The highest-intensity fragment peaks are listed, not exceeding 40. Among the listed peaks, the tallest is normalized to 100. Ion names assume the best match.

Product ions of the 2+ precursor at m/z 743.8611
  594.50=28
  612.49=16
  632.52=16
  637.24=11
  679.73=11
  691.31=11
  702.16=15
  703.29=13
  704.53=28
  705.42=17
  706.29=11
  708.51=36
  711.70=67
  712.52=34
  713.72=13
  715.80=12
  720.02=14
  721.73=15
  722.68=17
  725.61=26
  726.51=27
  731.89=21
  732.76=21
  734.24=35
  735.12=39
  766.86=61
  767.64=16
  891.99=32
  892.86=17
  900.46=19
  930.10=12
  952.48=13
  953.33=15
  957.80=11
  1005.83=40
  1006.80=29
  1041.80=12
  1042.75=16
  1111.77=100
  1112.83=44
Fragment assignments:
  632.52 y6
  900.46 y9
  957.80 y10
  1111.77 y12
  952.48 b12
  735.12 p-H2O²⁺
  1112.83 y12+i
Assignment: GGGGM(ox)PGGPGNPLAFGK
Match confidence: 0.90
Mass error: +2.8 ppm; Matched intensity: 24%; Cleavages seen: 5 of 16; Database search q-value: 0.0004; Precursor neutral mass: 1485.708 Da; Residues whose order the peaks leave open: G1-M5, P6-G7, P9-N11, L13-K17

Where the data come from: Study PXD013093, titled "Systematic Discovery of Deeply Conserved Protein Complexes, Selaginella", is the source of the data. The sample under study is from Selaginella moellendorffii. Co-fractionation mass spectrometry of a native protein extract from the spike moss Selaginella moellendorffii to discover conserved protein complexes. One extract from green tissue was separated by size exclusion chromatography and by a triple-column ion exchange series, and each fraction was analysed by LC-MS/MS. Recorded for this sample: run type: fraction series; material: green tissue; extract: native protein extract, size exclusion chromatography; fraction: SEC fraction 06. The proteins were cleaved with trypsin. The mass spectrometer was Orbitrap Fusion Lumos. Low-resolution MS/MS; allow 0.5 m/z on fragment masses.